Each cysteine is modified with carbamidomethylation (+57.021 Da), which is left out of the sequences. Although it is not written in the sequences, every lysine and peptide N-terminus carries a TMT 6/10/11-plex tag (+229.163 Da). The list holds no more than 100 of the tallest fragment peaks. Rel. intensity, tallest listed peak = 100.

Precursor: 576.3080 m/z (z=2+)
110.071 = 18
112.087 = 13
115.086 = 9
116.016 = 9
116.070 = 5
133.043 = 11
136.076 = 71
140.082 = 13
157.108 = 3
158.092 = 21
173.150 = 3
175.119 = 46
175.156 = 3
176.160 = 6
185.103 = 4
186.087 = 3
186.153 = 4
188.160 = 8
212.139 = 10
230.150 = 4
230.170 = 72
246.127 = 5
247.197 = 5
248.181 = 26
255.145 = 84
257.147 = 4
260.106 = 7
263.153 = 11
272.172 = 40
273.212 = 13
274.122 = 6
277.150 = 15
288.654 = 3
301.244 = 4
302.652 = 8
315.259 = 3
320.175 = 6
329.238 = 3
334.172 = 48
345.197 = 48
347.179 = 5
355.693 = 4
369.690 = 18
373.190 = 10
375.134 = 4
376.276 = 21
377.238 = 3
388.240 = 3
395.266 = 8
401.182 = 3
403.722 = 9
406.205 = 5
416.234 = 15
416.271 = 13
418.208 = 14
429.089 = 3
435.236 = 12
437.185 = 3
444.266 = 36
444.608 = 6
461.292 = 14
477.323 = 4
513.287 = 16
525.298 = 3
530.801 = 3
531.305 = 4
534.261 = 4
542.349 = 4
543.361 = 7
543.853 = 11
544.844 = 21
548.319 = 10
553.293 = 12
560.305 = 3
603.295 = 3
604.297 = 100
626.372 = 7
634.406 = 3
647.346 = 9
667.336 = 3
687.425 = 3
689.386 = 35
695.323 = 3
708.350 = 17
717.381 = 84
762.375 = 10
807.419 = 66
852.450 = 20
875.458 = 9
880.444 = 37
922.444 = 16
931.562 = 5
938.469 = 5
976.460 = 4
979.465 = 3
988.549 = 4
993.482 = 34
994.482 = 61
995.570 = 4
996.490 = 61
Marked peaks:
- 175.119: y1
- 272.172: y2
- 435.236: y3
- 548.319: y4
- 708.350: y5
- 807.419: y6
- 345.197: b1
- 444.266: b2
- 604.297: b3
- 717.381: b4
- 880.444: b5
- 157.108: y1-H2O
- 158.092: y1-NH3
- 255.145: y2-NH3
- 418.208: y3-NH3
- 416.271: a2
- 689.386: a4
- 852.450: a5
- 246.127: int(CL-CO)
- 260.106: int(VC)
- 274.122: int(CL)
- 373.190: int(VCL)
- 437.185: int(CLY)
- 112.087: imm R-NH3
- 133.043: imm C(cam)
- 136.076: imm Y
- 230.170: whole tag
Plausible peptides:
- DVCLYPR	confident
Chemical formula: C48[13C]4H83N12[15N]O14S; Precursor mass error: +0.6 ppm; Explained intensity: 56%; Bond coverage: 6 of 6

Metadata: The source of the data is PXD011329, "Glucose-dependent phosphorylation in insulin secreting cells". Sampled organism(s): Rattus norvegicus. Conditions of this sample: strain: INS-1E; material: cell lysate; medium: Krebs-Ringer bicarbonate HEPES buffer; multiplexed conditions: high glucose 16.7 mM and low glucose 2.5 mM at 5, 30 and 60 min. For digestion, trypsin was used. Spectrometer: LTQ Orbitrap Elite.